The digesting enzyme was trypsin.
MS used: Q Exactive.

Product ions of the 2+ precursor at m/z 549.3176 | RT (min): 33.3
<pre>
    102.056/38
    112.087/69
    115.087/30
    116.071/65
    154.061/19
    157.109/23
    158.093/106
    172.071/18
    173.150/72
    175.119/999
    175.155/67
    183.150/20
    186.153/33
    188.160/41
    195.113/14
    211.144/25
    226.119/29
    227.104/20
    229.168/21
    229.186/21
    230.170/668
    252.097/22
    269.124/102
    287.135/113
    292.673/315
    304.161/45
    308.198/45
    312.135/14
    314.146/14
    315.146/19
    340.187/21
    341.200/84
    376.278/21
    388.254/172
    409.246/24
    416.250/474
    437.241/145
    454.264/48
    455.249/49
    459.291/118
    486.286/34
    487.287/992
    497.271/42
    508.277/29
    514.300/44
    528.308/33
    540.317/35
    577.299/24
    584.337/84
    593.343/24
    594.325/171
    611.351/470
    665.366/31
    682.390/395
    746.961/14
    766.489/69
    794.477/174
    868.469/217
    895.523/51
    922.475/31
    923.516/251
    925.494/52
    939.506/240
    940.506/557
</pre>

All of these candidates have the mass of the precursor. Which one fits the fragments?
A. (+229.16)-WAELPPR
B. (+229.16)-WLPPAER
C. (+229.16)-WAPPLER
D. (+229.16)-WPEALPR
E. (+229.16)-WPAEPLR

C, (+229.16)-WAPPLER.

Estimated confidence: 98%
Annotated peaks:
175.12 → y1+ +R
304.16 → y2+ +E
514.30 → y4+ +PL
611.35 → y5+ +P
682.39 → y6+ +A
416.25 → b1+ +(+229.16)-W
487.29 → b2+ +A
584.34 → b3+ +P
794.48 → b5+ +PL
923.52 → b6+ +E
157.11 → y1-H2O+
158.09 → y1-NH3+
287.14 → y2-NH3+
497.27 → y4-NH3+
593.34 → y5-H2O+
594.33 → y5-NH3+
665.37 → y6-NH3+
388.25 → a1+
459.29 → a2+
895.52 → a6+
540.32 → p-H2O++
183.15 → PL-CO internal
195.11 → PP internal
211.14 → PL internal
308.20 → PPL internal
340.19 → PLE internal
437.24 → PPLE internal
102.06 → Imm-E
112.09 → Imm-R-NH3
230.17 → whole tag